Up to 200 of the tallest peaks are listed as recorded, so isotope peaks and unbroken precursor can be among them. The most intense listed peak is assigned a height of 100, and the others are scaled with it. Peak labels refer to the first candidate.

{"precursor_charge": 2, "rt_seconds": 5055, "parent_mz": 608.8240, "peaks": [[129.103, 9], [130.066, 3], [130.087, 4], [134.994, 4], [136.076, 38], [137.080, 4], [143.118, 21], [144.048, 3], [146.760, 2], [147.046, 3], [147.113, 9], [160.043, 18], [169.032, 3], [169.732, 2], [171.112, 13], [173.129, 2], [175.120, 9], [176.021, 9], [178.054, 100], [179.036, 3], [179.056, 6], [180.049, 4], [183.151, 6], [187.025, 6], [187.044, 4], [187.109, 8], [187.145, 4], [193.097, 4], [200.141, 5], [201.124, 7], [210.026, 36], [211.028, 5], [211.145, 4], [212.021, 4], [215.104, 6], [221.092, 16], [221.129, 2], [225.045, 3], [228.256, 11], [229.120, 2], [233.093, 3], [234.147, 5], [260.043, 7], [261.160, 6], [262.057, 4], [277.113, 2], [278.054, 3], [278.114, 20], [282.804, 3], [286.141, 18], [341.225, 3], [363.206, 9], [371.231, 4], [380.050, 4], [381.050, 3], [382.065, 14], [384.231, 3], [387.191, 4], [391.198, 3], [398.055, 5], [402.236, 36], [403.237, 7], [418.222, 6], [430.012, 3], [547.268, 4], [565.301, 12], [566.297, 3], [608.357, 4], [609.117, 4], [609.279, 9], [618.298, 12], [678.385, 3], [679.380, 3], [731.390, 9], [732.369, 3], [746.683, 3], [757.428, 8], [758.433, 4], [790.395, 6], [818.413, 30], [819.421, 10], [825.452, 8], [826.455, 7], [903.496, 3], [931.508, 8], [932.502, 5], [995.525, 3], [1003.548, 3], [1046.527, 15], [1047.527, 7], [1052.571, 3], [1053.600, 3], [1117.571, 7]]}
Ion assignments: 175.120 -> y1 | 418.222 -> y3 | 547.268 -> y4 | 618.298 -> y5 | 731.390 -> y6 | 818.413 -> y7 | 931.508 -> y8 | 1046.527 -> y9 | 1117.571 -> y10 | 171.112 -> b2 | 286.141 -> b3 | 143.118 -> a2 | 387.191 -> ADLS internal | 819.421 -> y7+i | 1047.527 -> y9+i
Peptide call: VADLSLAEWGR 0.90
PTMs: none
Chemical formula: C54H85N15O17
Error: +7.1 ppm
Explained intensity: 22%
Bonds covered: 9 of 10
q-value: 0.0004

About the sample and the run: The specimen is from Temnothorax nylanderi. The sample was digested using trypsin. Mass spectrometer Q Exactive HF, fragmentation HCD.